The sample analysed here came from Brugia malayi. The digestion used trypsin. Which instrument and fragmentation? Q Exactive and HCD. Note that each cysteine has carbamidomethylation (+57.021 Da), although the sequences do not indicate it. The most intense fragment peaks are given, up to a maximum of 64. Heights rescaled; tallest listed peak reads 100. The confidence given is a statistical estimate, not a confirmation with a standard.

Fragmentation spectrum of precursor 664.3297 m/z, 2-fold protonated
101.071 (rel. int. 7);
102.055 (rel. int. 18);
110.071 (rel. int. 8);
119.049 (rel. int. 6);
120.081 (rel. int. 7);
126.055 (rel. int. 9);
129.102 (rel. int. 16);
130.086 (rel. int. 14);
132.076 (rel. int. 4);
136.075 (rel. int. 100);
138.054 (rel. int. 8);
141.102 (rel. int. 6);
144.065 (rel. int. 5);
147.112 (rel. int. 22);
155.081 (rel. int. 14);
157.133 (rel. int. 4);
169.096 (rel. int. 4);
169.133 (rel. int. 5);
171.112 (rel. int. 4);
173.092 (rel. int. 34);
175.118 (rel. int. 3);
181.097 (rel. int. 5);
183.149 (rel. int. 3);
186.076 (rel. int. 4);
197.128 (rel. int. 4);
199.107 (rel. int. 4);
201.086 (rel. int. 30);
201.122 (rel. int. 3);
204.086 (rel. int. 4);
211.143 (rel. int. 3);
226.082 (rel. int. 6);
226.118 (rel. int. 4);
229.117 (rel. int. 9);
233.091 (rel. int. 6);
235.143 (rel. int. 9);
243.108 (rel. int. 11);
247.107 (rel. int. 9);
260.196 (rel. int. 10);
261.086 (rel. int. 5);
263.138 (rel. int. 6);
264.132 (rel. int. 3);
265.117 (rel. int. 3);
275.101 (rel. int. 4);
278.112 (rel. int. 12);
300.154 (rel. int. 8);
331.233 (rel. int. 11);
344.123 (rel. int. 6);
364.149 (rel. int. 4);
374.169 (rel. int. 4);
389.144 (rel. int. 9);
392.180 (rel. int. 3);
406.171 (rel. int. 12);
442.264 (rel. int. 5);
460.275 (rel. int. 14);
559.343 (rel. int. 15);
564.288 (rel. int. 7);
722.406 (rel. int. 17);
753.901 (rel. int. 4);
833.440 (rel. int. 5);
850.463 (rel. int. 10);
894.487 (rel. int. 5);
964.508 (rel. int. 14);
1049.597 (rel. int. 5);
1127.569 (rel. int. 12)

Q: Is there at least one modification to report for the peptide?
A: Negative.

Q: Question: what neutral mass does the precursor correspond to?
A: The neutral mass is 1326.645 Da, from (m/z − 1.00728) × 2.

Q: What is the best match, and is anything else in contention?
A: AEYNQYVEALK (0.99)

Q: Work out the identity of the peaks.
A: 101.071 = Q immonium, 102.055 = E immonium, 129.102 = y1-H2O, 130.086 = y1-NH3, 136.075 = Y immonium, 147.112 = y1, 173.092 = a2, 201.086 = b2, 201.122 = VE-CO internal, 229.117 = VE internal, 235.143 = YV-CO internal, 243.108 = NQ internal, 260.196 = y2, 263.138 = YV internal, 278.112 = YN internal, 300.154 = VEA internal, 331.233 = y3, 364.149 = b3, 374.169 = YVE-H2O internal, 392.180 = YVE internal, 406.171 = YNQ internal, 442.264 = y4-H2O, 460.275 = y4, 559.343 = y5, 564.288 = y9²⁺, 722.406 = y6, 833.440 = y7-NH3, 850.463 = y7, 964.508 = y8, 1127.569 = y9

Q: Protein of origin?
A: Eukaryotic translation initiation factor 3 subunit A (Bm1_29045, A8PKH2), residues 426 to 436; the same sequence is also encoded elsewhere (other genes: 1).

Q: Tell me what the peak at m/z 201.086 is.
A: The ion b2 gives the peak at m/z 201.086; it corresponds to the first 2 residues (AE), charge 1+.

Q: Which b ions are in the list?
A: b2 and b3.

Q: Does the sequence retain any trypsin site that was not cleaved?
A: Missed sites: 0.